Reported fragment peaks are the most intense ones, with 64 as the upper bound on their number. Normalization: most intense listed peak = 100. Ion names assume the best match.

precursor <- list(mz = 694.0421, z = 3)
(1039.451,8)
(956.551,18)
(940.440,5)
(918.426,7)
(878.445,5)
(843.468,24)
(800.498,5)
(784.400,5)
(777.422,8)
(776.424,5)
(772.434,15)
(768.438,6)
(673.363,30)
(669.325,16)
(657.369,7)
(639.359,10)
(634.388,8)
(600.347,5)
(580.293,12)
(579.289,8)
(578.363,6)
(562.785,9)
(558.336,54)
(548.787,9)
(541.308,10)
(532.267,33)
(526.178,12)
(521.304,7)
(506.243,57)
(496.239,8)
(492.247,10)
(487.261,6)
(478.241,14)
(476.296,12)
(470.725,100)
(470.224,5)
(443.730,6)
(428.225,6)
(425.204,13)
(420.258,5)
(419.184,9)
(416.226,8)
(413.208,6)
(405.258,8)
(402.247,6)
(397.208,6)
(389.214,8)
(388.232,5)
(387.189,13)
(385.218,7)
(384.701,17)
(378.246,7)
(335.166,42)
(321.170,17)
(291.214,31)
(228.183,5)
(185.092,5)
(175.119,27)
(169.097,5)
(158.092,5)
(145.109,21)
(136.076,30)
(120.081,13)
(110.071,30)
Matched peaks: 110.071 is immonium H; 145.109 is intact tag; 158.092 is y1-NH3; 175.119 is y1; 335.166 is b5^2; 384.701 is b6^2; 385.218 is y3-NH3; 402.247 is y3; 413.208 is b7^2; 419.184 is b3; 470.725 is b8^2; 506.243 is b9^2; 532.267 is b4; 541.308 is y5-NH3; 558.336 is y5; 562.785 is b10^2; 669.325 is b5; 673.363 is y6; 772.434 is y7; 843.468 is y8; 940.440 is b8; 956.551 is y9
Likeliest peptide: (itraq4)-C(cam)GGLHVGDAILAVN(deam)GVNLR
Conf.: 99%
Other possibilities: none found
Mods: an iTRAQ 4-plex tag on the N-terminus, carbamidomethylation on C1 and deamidation on N14
Elemental formula: C86[13C]3H150N27[15N]O27S
Calculated monoisotopic mass: 2079.1017 Da
Mass error: +1.3 ppm
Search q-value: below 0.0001
From protein: Golgi-associated PDZ and coiled-coil motif-containing protein (Gopc, Q8BH60)
Taxon: Mus musculus
Observed mass: 2079.104 Da
Order taken from the database: C1-G3, G15-V16, N17-L18

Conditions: The biological source of the sample is Mus musculus. Sample conditions: material: sperm; itraq mix: Cmtm4 knockout and wild type. Enzymatic digestion was performed using trypsin. The mass spectrometer was Q Exactive.